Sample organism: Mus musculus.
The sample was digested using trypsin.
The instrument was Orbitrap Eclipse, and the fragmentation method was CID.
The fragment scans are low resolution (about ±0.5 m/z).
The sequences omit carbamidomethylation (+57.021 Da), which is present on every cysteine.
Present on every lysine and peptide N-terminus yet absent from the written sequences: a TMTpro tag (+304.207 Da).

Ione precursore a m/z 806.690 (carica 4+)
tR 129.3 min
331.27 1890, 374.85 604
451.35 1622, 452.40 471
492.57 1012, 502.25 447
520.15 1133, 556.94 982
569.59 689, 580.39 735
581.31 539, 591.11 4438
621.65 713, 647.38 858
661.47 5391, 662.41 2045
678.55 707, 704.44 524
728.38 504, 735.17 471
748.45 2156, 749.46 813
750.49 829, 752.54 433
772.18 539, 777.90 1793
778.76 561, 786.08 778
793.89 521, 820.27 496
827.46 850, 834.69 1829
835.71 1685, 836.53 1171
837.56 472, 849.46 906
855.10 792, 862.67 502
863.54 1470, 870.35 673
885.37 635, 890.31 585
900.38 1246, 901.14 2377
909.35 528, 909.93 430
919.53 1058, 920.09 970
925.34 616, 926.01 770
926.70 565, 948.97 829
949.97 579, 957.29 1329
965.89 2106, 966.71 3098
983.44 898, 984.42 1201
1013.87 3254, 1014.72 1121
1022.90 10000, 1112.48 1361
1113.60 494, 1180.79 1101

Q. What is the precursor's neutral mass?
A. It comes to 3222.731 Da, via (m/z − 1.00728) × 4.

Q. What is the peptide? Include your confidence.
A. ESVSYLESQQNTFLIPTSFSPLK
Confidence: secure

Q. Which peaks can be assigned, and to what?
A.
| m/z | ion |
|---|---|
| 331.27 | y(3)(2+) |
| 374.85 | y(4)(2+) |
| 451.35 | y(1) |
| 452.40 | y(1) M+1 |
| 556.94 | b(7)(2+) |
| 591.11 | y(8)(2+) |
| 647.38 | y(9)(2+) |
| 661.47 | y(3) |
| 662.41 | y(3) M+1 |
| 748.45 | y(4) |
| 749.46 | y(4) M+1 |
| 777.90 | y(11)(2+) |
| 870.35 | b(5) |
| 948.97 | y(14)(2+) |
| 965.89 | b(14)(2+) |
| 983.44 | b(6) |
| 1022.90 | b(15)(2+) |
| 1180.79 | y(8) |

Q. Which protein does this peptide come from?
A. Protein NipSnap homolog 3B (Nipsnap3b, Q9CQE1), residues 225 to 247.

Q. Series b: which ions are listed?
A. b5, b6, b7, b14 and b15.

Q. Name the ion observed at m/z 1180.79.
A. m/z 1180.79 is due to y(8), that is, the last 8 residues (PTSFSPLK), charge 1+.

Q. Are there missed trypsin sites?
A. No, none.